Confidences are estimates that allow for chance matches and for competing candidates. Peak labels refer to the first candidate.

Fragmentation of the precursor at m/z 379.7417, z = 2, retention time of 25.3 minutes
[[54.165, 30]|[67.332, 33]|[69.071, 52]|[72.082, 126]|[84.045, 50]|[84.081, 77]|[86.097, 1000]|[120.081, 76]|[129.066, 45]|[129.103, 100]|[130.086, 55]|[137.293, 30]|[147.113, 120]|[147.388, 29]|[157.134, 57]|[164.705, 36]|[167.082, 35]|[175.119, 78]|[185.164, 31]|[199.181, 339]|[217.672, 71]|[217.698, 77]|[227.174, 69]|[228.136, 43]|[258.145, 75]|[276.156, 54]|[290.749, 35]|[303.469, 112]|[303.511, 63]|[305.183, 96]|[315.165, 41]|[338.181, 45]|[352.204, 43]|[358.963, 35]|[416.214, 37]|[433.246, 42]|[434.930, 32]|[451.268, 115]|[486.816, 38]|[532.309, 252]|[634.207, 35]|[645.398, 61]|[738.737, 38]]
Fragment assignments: 147.113 -> y1 +K, 305.183 -> y3 +SA, 433.246 -> y4 +Q, 532.309 -> y5 +V, 645.398 -> y6 +I, 227.174 -> b2 +II, 129.103 -> y1-H2O, 130.086 -> y1-NH3, 416.214 -> y4-NH3, 258.145 -> y5-NH3²⁺, 199.181 -> a2, 228.136 -> int. VQ, 315.165 -> int. VQS, 72.082 -> immonium V, 84.045 -> immonium Q-NH3, 84.081 -> immonium K-NH3, 86.097 -> immonium L/I
Putative IDs:
1. IIVQSAK 0.98
Mods: none | Intensity explained: 66% | Bond coverage: 5 of 6 | Protein's organism: Drosophila melanogaster | Neutral mass: 757.469 Da | Residues whose order the peaks leave open: S5-A6

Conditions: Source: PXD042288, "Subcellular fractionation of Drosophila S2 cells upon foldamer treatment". The analysed material came from Drosophila melanogaster. Proteolysis: trypsin. MS instrument: Q Exactive HF | fragmentation: HCD.